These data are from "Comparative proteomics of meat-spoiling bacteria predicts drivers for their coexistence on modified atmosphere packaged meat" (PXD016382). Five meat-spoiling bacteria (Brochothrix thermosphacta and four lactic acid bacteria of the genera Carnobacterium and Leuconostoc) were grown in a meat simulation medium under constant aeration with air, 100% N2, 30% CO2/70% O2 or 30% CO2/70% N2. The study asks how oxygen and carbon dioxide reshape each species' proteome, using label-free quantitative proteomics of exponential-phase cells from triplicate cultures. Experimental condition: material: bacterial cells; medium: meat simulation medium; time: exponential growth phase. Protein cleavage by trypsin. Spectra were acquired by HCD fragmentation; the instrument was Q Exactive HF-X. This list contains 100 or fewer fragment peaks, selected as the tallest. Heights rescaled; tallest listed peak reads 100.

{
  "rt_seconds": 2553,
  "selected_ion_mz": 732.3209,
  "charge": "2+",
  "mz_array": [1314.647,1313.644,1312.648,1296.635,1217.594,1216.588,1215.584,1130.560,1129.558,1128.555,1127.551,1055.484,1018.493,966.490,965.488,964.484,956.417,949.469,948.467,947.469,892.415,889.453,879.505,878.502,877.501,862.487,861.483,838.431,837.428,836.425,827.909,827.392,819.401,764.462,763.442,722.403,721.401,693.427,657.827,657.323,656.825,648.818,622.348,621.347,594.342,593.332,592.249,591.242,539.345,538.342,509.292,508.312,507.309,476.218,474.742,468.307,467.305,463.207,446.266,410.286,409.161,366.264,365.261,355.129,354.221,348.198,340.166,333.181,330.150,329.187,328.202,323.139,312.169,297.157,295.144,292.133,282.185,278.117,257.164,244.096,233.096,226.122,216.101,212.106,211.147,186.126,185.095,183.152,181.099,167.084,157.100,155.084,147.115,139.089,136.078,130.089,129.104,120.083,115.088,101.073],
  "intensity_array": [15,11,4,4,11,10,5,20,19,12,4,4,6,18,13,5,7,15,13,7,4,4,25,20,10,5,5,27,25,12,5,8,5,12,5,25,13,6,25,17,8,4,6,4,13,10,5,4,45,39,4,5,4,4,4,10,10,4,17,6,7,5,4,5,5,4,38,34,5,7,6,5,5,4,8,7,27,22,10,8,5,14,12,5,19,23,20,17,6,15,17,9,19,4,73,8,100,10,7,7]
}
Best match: YNMVEFQEEM[Oxidation]K (fairly confident, 90%)
PTMs: oxidation on M10; Elemental formula: C63H94N14O22S2; Calculated mass: 1462.6109 Da; Precursor mass error: +11.2 ppm; Matched intensity: 21%; Backbone bonds with an ion: 4 of 10; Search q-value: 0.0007; Measured neutral mass: 1462.627 Da; Order not fixed by the main ion series: Y1-N2, E5-M10
Fragment ions: imm Q (101.07), imm F (120.08), y1-H2O (129.10), y1-NH3 (130.09), imm Y (136.08), y1 (147.12), b2 (278.12), b3 (409.16), y7-CH4SO (892.42), y7 (956.42), y8 (1055.48)